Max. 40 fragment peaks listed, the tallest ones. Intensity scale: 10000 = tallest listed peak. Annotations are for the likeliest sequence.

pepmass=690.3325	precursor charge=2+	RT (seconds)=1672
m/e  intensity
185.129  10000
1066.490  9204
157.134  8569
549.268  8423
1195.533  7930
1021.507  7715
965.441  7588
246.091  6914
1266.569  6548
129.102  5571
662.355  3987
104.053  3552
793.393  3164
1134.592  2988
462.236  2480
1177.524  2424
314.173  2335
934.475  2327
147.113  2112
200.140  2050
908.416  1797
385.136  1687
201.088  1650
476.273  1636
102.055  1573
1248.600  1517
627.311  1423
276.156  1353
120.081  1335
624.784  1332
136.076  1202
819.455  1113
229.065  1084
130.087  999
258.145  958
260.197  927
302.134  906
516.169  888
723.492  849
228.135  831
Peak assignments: 102.06 imm. E, 104.05 imm. M, 129.10 y1-H2O, 130.09 y1-NH3, 147.11 y1, 157.13 a2, 185.13 b2, 201.09 int AE, 258.15 y2-H2O, 276.16 y2, 302.13 int AET, 314.17 b3, 462.24 y3, 549.27 y4, 624.78 y11-H2O++, 662.36 y5, 793.39 y6, 908.42 y7, 965.44 y8, 1066.49 y9, 1177.52 y10-H2O, 1195.53 y10, 1266.57 y11
Candidate peptides:
1. IAETGDMISWEK	near certain
Mods: none
Chemical formula: C60H94N14O21S
Monoisotopic mass: 1378.6439 Da
Precursor error: +4.8 ppm
Share of listed intensity explained: 72%
Bond coverage: 11 of 11
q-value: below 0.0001
Source protein: AMP phosphorylase (MMP0327, Q6M0E4)
Location: 148-159
Species: Methanococcus maripaludis
Precursor neutral mass: 1378.650 Da
Likely interfering peptide: MNISDETISELK [z=2] - 246.09 b2, 260.20 y2, 476.27 y4, 934.48 y8, 1021.51 y9, 1134.59 y10

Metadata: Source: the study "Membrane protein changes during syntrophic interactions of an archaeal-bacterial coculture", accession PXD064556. Species listed for the study: Nitratidesulfovibrio vulgaris str. Hildenborough and Methanococcus maripaludis S2. Recorded for this sample: treatment: monoculture; material: whole cells; medium: CCMA medium, anaerobic, 37 °C; time: stationary phase. Proteins were subjected to digestion with trypsin. Recorded with HCD fragmentation (instrument: Orbitrap Exploris 480).